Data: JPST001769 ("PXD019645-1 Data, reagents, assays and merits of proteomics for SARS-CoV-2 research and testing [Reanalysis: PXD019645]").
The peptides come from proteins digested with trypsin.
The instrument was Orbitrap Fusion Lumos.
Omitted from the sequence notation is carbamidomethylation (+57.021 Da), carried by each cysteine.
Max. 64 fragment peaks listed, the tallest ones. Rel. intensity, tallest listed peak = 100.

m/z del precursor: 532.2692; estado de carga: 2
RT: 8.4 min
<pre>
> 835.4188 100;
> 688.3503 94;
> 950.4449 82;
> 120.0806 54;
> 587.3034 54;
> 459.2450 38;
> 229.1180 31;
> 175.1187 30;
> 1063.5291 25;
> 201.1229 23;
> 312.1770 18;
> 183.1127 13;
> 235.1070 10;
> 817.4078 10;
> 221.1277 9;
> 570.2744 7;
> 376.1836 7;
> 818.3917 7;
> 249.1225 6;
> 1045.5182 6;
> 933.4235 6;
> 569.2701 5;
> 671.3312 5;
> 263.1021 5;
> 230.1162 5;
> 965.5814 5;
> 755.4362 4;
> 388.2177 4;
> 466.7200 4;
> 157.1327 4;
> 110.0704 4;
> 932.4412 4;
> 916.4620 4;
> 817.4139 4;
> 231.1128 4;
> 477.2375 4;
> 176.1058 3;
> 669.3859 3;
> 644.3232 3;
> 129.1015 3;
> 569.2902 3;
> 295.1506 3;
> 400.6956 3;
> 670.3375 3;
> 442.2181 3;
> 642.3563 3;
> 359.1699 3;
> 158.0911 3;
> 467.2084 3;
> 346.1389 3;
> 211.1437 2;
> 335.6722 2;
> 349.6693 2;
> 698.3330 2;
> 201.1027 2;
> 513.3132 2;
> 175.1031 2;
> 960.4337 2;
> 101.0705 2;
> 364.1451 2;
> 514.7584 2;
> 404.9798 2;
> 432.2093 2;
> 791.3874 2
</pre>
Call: LDFTQFHR
Confidence in the match: secure, 99%
Molecular formula: C49H70N14O13; Intensity explained: 86%; Backbone bonds with an ion: 7 of 7; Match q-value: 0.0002; Observed mass: 1062.524 Da; Order not shown by the fragments: none
Fragment matches: Imm-Q (101.07), Imm-H (110.07), Imm-F (120.08), y1-NH3 (158.09), y1 (175.12), a2 (201.12), FT-CO internal (221.13), b2 (229.12), FT-H2O internal (231.11), DF-CO internal (235.11), FT internal (249.12), DF internal (263.10), y2-NH3 (295.15), y2 (312.18), y5-H2O++ (335.67), b3 (376.18), y3-NH3 (442.22), y3 (459.25), y7-H2O++ (466.72), y7-NH3++ (467.21), b4 (477.24), y4-H2O (569.29), y4-NH3 (570.27), y4 (587.30), y5-H2O (670.34), y5 (688.35), y6-H2O (817.41), y6-NH3 (818.39), y6 (835.42), y7-H2O (932.44), y7-NH3 (933.42), y7 (950.44), prec (1063.53)